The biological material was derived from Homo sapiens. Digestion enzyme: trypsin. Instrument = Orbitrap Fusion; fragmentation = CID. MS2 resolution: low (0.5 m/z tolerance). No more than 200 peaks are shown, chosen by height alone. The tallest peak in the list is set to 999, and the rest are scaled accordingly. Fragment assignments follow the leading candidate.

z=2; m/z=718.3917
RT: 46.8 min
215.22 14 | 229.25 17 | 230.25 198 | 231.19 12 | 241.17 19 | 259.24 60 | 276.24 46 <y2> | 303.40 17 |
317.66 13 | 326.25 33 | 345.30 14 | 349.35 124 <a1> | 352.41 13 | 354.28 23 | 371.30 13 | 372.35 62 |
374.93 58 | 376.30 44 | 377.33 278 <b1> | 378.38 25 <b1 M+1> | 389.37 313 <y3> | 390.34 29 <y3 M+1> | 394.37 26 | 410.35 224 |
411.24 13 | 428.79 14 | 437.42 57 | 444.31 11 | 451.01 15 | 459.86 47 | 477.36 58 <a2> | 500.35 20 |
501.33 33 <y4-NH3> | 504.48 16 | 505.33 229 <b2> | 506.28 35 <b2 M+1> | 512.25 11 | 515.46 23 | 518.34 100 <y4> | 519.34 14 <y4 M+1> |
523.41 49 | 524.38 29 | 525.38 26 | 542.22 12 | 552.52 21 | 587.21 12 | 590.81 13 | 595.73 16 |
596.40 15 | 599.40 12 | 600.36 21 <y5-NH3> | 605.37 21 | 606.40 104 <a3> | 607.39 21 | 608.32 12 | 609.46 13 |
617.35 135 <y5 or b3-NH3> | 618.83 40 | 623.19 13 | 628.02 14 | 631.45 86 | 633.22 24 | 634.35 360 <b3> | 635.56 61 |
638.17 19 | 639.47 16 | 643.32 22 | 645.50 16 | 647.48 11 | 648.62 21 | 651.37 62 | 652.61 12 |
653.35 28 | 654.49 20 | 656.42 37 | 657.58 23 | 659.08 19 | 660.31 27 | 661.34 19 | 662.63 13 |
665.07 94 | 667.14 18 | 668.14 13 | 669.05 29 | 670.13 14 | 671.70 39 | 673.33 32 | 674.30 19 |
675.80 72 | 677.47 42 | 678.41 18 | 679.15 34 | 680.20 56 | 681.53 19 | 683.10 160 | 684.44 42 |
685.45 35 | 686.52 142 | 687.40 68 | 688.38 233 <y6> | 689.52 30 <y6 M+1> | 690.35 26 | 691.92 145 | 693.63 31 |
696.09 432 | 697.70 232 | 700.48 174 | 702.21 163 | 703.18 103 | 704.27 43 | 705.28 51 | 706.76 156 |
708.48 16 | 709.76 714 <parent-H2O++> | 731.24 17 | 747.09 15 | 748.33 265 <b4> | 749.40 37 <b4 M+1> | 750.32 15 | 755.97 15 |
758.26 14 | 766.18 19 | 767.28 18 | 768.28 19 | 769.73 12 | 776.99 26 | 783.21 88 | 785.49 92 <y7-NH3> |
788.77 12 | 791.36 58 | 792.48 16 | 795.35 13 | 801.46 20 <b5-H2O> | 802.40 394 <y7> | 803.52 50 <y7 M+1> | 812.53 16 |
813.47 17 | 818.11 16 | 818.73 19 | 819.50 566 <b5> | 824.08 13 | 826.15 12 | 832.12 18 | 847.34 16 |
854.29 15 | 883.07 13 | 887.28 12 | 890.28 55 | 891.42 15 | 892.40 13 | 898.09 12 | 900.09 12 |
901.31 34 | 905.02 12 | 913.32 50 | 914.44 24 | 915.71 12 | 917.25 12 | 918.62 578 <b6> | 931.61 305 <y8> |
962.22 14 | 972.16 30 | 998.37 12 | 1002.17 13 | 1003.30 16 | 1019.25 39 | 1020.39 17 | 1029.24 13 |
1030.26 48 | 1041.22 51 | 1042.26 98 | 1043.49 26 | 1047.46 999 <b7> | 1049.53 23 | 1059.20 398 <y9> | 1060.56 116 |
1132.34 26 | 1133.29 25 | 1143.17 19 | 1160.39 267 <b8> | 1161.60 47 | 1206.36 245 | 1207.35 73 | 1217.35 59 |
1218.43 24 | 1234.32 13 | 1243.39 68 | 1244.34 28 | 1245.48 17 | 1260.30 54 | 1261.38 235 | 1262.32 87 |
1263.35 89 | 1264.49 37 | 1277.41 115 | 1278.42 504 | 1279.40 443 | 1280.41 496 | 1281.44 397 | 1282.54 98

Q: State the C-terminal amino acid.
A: Arginine (R)

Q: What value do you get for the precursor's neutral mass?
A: The neutral mass is 1434.769 Da, from (m/z − 1.00728) × 2.

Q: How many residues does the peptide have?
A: 10 residues long.

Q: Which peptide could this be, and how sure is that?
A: {"[TMT6plex]-FQENAVEITR": "99%"}